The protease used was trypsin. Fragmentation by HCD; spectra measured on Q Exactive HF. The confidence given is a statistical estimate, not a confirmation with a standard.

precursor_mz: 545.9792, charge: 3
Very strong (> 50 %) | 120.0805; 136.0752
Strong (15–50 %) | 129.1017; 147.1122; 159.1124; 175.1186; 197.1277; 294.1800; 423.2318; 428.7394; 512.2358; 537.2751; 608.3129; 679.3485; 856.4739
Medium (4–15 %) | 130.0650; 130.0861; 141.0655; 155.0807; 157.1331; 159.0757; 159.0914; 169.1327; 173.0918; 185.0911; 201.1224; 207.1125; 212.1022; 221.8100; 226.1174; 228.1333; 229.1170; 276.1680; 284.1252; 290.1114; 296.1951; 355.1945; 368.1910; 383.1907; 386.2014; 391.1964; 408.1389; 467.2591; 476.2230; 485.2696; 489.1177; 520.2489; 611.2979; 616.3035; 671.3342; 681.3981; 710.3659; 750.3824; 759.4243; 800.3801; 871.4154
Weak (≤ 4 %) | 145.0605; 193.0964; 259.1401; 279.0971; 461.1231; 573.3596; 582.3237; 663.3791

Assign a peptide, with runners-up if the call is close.
1. GTAGVVPVVPGEVEVVK (confidence 0.99)

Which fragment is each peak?
147.11 y1 | 573.36 y5 | 759.42 y7 | 856.47 y8 | 428.74 y8 2+ | 159.08 b2 | 386.20 b5 | 485.27 b6 | 582.32 b7 | 681.40 b8 | 129.10 y1-H2O | 130.09 y1-NH3 | 141.07 b2-H2O | 212.10 b3-H2O | 368.19 b5-H2O | 467.26 b6-H2O | 663.38 b8-H2O | 228.13 int(AGV) | 284.13 int(PGE) | 296.20 int(VVP) | 383.19 int(VPGE) | 512.24 int(PGEVE) | 611.30 int(PGEVEV)

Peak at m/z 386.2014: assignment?
The ion b5 gives the peak at m/z 386.2014; it corresponds to the first 5 residues (GTAGV), charge 1+.

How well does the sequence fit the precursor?
m/z (calc) = 545.9821; error = -5.2 ppm.

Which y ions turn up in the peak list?
y1, y5, y7 and y8.

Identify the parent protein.
Mitogen-activated protein kinase 3 (Mapk3, Q63844), residues 17 to 33.